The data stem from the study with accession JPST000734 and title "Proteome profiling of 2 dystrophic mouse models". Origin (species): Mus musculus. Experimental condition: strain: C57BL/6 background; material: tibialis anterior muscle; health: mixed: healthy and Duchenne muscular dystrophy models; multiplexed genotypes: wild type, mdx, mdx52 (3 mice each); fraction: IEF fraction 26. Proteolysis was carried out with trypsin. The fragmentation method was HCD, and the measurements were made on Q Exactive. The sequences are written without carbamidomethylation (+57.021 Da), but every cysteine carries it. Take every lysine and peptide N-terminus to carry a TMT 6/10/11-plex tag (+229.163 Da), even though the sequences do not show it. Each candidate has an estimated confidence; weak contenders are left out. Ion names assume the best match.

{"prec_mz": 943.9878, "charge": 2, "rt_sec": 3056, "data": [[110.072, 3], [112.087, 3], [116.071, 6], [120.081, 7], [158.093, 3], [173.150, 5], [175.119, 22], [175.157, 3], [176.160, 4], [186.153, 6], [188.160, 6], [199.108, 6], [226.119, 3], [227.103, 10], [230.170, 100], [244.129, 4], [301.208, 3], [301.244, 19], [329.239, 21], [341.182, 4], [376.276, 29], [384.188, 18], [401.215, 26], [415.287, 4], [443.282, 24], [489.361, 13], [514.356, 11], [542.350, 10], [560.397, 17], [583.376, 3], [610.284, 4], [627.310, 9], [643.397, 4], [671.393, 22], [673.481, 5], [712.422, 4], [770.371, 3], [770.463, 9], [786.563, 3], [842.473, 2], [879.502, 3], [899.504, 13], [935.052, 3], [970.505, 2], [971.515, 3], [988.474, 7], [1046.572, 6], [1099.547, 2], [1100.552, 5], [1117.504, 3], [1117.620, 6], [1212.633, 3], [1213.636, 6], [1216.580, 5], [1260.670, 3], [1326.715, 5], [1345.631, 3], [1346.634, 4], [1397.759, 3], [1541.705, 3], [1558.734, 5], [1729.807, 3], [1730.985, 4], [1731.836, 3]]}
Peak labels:
ion	m/z
y1	175.119
y3	401.215
y5	627.310
y6	770.371
y8	988.474
y10	1216.580
y11	1345.631
y13	1558.734
b1	329.239
b2	443.282
b3	542.350
b4	671.393
b5	770.463
b6	899.504
b7	1046.572
b8	1117.620
b9	1260.670
y1-NH3	158.093
y3-NH3	384.188
y5-NH3	610.284
y13-NH3	1541.705
a1	301.244
a2	415.287
a3	514.356
a4	643.397
internal PE-CO	199.108
internal PE	227.103
Imm-R-NH3	112.087
Imm-F	120.081
tag ion	230.170
y11+i	1346.634
Best candidate: VNVEVEFAE(+14.02)PEPER
Certainty: 90%
Alternative assignments: none in contention
Formula: C81[13C]4H132N19[15N]O28 | Monoisotopic mass: 1885.9624 Da | Bonds covered: 11 of 13 | Organism: Mus musculus | Observed mass: 1885.961 Da | Residues whose order the peaks leave open: P10-E11, P12-E13